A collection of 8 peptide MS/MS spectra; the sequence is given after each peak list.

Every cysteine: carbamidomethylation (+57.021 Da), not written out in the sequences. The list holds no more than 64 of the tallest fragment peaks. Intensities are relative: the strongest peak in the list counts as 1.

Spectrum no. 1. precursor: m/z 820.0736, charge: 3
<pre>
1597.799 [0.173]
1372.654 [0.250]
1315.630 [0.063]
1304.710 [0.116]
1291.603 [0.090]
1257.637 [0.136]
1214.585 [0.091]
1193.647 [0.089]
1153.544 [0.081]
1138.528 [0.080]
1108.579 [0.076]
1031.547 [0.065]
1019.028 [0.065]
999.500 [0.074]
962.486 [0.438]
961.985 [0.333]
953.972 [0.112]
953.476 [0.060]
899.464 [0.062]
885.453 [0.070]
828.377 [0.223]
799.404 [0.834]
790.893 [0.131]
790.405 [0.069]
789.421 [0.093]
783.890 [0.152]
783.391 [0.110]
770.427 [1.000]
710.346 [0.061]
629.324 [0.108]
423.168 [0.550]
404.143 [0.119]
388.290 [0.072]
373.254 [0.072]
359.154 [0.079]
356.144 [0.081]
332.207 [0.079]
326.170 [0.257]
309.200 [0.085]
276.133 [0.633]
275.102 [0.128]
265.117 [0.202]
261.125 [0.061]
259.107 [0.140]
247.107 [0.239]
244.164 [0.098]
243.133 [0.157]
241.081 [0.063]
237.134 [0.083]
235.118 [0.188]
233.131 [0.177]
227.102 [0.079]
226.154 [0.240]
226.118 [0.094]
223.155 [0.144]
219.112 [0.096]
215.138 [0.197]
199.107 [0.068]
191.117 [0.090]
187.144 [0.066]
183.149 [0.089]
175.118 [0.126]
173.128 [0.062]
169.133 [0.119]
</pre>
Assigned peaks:
| m/z | ion |
|---|---|
| 175.12 | y(1) |
| 373.25 | y(3) |
| 770.43 | y(6) |
| 885.45 | y(7) |
| 999.50 | y(8) |
| 1214.59 | y(10) |
| 1315.63 | y(11) |
| 1372.65 | y(12) |
| 1597.80 | y(14) |
| 799.40 | y(14)^2 |
| 961.99 | y(17)^2 |
| 276.13 | b(2) |
| 423.17 | b(3) |
| 790.41 | y(14)-H2O^2 |
| 790.89 | y(14)-NH3^2 |
| 953.48 | y(17)-NH3^2 |
| 259.11 | b(2)-NH3 |
| 226.15 | int(PK) |
| 233.13 | int(M(ox)I-CO) |
| 261.13 | int(M(ox)I) |
| 326.17 | int(PLD) |
| 953.97 | y(17)-NH3^2 isotope |
| 962.49 | y(17)^2 isotope |
Candidate: FQM(ox)IPLDPKGTSQNDPNWVVR, probability 99%
PTMs: oxidation on M3
Monoisotopic mass: 2457.2111 Da
Mass error: -4.9 ppm

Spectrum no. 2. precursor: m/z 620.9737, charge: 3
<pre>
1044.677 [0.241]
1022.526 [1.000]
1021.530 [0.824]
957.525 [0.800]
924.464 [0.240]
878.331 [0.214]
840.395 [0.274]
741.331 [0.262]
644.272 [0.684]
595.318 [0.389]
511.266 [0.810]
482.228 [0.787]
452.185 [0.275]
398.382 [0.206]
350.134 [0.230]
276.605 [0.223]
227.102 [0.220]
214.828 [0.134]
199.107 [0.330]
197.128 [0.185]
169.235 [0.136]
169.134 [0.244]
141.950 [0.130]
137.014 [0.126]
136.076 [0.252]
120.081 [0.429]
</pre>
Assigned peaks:
| m/z | ion |
|---|---|
| 482.23 | y(4) |
| 595.32 | y(5) |
| 924.46 | y(8) |
| 1021.53 | y(9) |
| 511.27 | y(9)^2 |
| 350.13 | b(3) |
| 644.27 | b(5) |
| 741.33 | b(6) |
| 840.40 | b(7) |
| 957.53 | y(9)-CH4SO |
| 169.13 | int(PV-CO) |
| 197.13 | int(PV) |
| 199.11 | int(PE-CO) |
| 227.10 | int(PE) |
| 120.08 | imm. F |
| 136.08 | imm. Y |
| 1022.53 | y(9) isotope |
Candidate: YGEFFPVPESILTSM(ox)K, probability 90%
PTMs: oxidation on M15
Monoisotopic mass: 1859.9015 Da
Mass error: -1.2 ppm

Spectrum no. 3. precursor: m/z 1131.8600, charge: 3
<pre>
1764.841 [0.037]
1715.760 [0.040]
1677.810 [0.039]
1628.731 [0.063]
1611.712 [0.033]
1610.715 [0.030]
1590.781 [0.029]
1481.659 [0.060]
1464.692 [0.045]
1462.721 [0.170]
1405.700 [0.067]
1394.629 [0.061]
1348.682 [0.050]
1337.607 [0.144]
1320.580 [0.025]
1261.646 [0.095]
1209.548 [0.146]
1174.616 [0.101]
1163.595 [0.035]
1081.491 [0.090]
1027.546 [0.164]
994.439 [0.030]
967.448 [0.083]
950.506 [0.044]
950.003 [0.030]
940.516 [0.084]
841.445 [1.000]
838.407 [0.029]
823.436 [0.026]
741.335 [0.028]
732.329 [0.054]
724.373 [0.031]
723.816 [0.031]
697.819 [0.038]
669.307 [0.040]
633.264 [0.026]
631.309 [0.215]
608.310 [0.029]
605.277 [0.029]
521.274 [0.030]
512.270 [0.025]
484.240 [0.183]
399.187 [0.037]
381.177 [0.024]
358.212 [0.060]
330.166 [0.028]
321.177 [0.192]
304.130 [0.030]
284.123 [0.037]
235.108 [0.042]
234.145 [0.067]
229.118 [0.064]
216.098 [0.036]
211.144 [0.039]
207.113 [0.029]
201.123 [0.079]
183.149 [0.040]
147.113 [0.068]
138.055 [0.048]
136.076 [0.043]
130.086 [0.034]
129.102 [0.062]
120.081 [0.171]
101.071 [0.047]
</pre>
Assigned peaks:
| m/z | ion |
|---|---|
| 147.11 | y(1) |
| 234.15 | y(2) |
| 321.18 | y(3) |
| 484.24 | y(4) |
| 631.31 | y(5) |
| 841.45 | y(7) |
| 940.52 | y(8) |
| 1027.55 | y(9) |
| 1174.62 | y(10) |
| 1261.65 | y(11) |
| 1348.68 | y(12) |
| 1405.70 | y(13) |
| 1462.72 | y(14) |
| 1590.78 | y(15) |
| 1677.81 | y(16) |
| 1764.84 | y(17) |
| 229.12 | b(2) |
| 330.17 | b(3) |
| 838.41 | b(8) |
| 967.45 | b(9) |
| 1081.49 | b(10) |
| 1209.55 | b(11) |
| 605.28 | b(11)^2 |
| 1337.61 | b(12) |
| 669.31 | b(12)^2 |
| 1394.63 | b(13) |
| 697.82 | b(13)^2 |
| 1481.66 | b(14) |
| 741.34 | b(14)^2 |
| 1628.73 | b(15) |
| 1715.76 | b(16) |
| 994.44 | b(19)^2 |
| 129.10 | y(1)-H2O |
| 130.09 | y(1)-NH3 |
| 823.44 | y(7)-H2O |
| 399.19 | b(4)-H2O |
| 512.27 | b(5)-H2O |
| 1320.58 | b(12)-NH3 |
| 732.33 | b(14)-H2O^2 |
| 1610.72 | b(15)-H2O |
| 1611.71 | b(15)-NH3 |
| 201.12 | a(2) |
| 183.15 | int(PI-CO) |
| 207.11 | int(SF-CO) |
| 211.14 | int(PI) |
| 216.10 | int(SQ) |
| 235.11 | int(SF) |
| 358.21 | int(PIF) |
| 521.27 | int(PIFY) |
| 608.31 | int(PIFYS) |
| 101.07 | imm. Q |
| 120.08 | imm. F |
| 136.08 | imm. Y |
Candidate: DLTSLGHNENQQGSFSSQGGSSFSVPIFYSSK picked at isotope +1, probability 90%
PTMs: none
Monoisotopic mass: 3391.5593 Da

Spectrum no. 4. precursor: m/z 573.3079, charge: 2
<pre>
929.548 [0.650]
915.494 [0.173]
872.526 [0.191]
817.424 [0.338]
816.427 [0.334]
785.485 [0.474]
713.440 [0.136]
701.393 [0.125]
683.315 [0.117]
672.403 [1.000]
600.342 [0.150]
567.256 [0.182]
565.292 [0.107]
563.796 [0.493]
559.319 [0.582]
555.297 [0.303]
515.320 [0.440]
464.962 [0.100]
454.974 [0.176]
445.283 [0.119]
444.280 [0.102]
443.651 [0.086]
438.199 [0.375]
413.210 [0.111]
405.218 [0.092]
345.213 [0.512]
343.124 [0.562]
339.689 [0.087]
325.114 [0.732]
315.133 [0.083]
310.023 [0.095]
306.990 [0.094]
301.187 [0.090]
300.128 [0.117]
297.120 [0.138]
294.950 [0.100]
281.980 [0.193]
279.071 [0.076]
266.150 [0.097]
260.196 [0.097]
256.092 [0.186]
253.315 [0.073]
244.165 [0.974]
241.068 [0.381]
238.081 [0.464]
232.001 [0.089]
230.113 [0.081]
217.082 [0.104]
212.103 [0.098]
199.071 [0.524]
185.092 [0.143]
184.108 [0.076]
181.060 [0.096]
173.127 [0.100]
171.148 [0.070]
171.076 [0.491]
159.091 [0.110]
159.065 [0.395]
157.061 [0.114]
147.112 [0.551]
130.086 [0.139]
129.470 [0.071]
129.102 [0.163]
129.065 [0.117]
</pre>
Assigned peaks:
| m/z | ion |
|---|---|
| 147.11 | y(1) |
| 260.20 | y(2) |
| 445.28 | y(4) |
| 559.32 | y(5) |
| 672.40 | y(6) |
| 785.49 | y(7) |
| 872.53 | y(8) |
| 929.55 | y(9) |
| 217.08 | b(2) |
| 129.10 | y(1)-H2O |
| 130.09 | y(1)-NH3 |
| 199.07 | b(2)-H2O |
| 256.09 | b(3)-H2O |
| 343.12 | b(4)-H2O |
| 300.13 | int(NNA) |
Candidate: (ac)-SSGSLLNNAIK, probability 99%
PTMs: acetylation on the N-terminus
Monoisotopic mass: 1144.6088 Da
Mass error: -6.6 ppm

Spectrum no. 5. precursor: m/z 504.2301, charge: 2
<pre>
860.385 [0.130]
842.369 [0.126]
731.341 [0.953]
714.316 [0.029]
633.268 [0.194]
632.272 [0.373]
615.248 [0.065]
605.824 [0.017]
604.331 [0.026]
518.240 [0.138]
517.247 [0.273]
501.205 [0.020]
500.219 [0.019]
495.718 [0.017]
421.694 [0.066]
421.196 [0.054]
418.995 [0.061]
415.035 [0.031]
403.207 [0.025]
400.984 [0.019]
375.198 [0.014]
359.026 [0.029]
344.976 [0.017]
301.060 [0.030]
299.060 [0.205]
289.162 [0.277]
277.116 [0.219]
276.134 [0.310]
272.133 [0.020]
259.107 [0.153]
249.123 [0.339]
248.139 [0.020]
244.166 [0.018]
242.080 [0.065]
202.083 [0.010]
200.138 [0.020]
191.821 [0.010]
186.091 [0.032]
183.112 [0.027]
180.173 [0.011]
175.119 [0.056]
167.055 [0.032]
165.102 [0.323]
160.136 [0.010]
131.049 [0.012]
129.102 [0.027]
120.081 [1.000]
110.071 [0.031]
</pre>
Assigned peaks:
| m/z | ion |
|---|---|
| 175.12 | y(1) |
| 289.16 | y(2) |
| 403.21 | y(3) |
| 517.25 | y(4) |
| 632.27 | y(5) |
| 731.34 | y(6) |
| 860.39 | y(7) |
| 277.12 | b(2) |
| 272.13 | y(2)-NH3 |
| 500.22 | y(4)-NH3 |
| 615.25 | y(5)-NH3 |
| 714.32 | y(6)-NH3 |
| 842.37 | y(7)-H2O |
| 421.69 | y(7)-H2O^2 |
| 259.11 | b(2)-H2O |
| 249.12 | a(2) |
| 495.72 | precursor-NH3^2 |
| 120.08 | imm. F |
Candidate: FQ(deam)VDNNNR, probability 95%; else FQVDNNNR picked at isotope +1, probability 5%
The extra dalton could be deamidation or an isotope peak.
PTMs: deamidation on Q2
Monoisotopic mass: 1006.4468 Da
Mass error: -1.2 ppm

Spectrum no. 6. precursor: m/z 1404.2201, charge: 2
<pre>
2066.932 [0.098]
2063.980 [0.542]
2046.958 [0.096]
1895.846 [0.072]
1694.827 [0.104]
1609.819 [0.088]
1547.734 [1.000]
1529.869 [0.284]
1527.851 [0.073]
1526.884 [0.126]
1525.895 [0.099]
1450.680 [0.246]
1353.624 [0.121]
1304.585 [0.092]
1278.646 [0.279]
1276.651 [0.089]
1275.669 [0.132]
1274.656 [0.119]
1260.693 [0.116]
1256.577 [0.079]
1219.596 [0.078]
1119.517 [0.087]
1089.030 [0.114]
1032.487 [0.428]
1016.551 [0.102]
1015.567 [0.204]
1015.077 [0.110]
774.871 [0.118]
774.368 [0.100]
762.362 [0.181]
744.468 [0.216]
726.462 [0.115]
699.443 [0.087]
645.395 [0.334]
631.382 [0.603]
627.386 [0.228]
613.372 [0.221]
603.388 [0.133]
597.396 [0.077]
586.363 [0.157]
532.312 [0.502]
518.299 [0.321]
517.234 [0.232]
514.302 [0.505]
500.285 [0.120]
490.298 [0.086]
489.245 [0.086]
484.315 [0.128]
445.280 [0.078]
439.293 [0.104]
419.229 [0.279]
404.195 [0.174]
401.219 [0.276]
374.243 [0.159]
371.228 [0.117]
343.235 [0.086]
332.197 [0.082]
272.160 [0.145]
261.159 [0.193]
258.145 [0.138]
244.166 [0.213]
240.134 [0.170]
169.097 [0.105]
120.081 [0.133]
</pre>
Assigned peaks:
| m/z | ion |
|---|---|
| 244.17 | y(2) |
| 404.20 | y(3) |
| 762.36 | y(6) |
| 1119.52 | y(9) |
| 1256.58 | y(10) |
| 1353.62 | y(11) |
| 1450.68 | y(12) |
| 1547.73 | y(13) |
| 774.37 | y(13)^2 |
| 2063.98 | y(18) |
| 1032.49 | y(18)^2 |
| 1089.03 | y(19)^2 |
| 258.15 | b(3) |
| 371.23 | b(4) |
| 518.30 | b(5) |
| 631.38 | b(6) |
| 744.47 | b(7) |
| 1260.69 | b(12) |
| 2046.96 | y(18)-NH3 |
| 169.10 | b(2)-H2O |
| 240.13 | b(3)-H2O |
| 500.29 | b(5)-H2O |
| 613.37 | b(6)-H2O |
| 726.46 | b(7)-H2O |
| 343.24 | a(4) |
| 490.30 | a(5) |
| 603.39 | a(6) |
| 261.16 | int(LF) |
| 272.16 | int(SAL) |
| 332.20 | int(ALF) |
| 374.24 | int(LFL) |
| 419.23 | int(SALF) |
| 445.28 | int(ALFL) |
| 120.08 | imm. F |
| 774.87 | y(13)^2 isotope |
Candidate: VSALFLLPASNFPPPHLEDNMLCPK, probability 99%
PTMs: only the fixed ones
Monoisotopic mass: 2806.4186 Da
Mass error: +2.5 ppm

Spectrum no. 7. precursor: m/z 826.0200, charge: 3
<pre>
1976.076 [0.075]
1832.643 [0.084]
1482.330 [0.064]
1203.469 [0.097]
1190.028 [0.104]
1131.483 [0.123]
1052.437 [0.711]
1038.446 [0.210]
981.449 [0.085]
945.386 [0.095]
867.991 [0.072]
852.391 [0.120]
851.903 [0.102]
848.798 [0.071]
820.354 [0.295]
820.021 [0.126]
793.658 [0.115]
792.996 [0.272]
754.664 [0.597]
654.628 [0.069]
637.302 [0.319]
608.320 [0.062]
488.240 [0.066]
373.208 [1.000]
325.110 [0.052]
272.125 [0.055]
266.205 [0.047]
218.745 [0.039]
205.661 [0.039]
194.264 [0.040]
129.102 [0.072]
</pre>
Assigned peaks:
| m/z | ion |
|---|---|
| 373.21 | y(3) |
| 488.24 | y(4) |
| 637.30 | y(11)^2 |
| 851.90 | y(15)^2 |
| 1038.45 | y(18)^2 |
| 1131.48 | y(20)^2 |
| 754.66 | y(20)^3 |
| 272.13 | b(3) |
| 1203.47 | b(11) |
| 1052.44 | b(19)^2 |
| 129.10 | y(1)-H2O |
| 820.02 | precursor-H2O^3 |
| 820.35 | precursor-NH3^3 |
Candidate: VDGEDEEGKEDGREEGKEDPEK, probability 90%
PTMs: none
Monoisotopic mass: 2475.0521 Da
Mass error: -5.6 ppm

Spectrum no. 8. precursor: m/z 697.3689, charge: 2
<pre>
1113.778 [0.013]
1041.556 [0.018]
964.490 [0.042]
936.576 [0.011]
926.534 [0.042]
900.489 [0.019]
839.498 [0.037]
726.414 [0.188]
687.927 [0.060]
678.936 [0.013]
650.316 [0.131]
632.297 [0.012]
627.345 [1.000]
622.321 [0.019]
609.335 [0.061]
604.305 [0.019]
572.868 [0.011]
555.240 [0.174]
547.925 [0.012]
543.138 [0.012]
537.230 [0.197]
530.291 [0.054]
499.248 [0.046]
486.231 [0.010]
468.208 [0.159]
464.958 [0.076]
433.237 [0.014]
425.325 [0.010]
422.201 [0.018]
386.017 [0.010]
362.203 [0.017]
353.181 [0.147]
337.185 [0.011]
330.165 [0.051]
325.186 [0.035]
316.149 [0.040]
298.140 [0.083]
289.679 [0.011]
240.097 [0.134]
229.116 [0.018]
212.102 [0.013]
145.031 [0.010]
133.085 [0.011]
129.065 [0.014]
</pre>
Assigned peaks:
| m/z | ion |
|---|---|
| 362.20 | y(4) |
| 433.24 | y(5) |
| 530.29 | y(6) |
| 627.35 | y(7) |
| 726.41 | y(8) |
| 839.50 | y(9) |
| 926.53 | y(10) |
| 1041.56 | y(11) |
| 240.10 | b(2) |
| 353.18 | b(3) |
| 468.21 | b(4) |
| 555.24 | b(5) |
| 609.34 | y(7)-H2O |
| 537.23 | b(5)-H2O |
| 650.32 | b(6)-H2O |
| 212.10 | a(2) |
| 325.19 | a(3) |
| 129.07 | int(AG) |
| 229.12 | int(LD) |
| 298.14 | int(LDS-H2O) |
| 316.15 | int(LDS) |
| 337.19 | int(PPAA) |
Candidate: (pyro)-QQLDSLVPPAAGSK, probability 99%
PTMs: cyclisation to pyroglutamate on the N-terminus
Monoisotopic mass: 1392.7249 Da
Mass error: -1.2 ppm

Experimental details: The specimen is from Homo sapiens. Peptides were generated by digestion with trypsin. MS2 fragmentation method: HCD.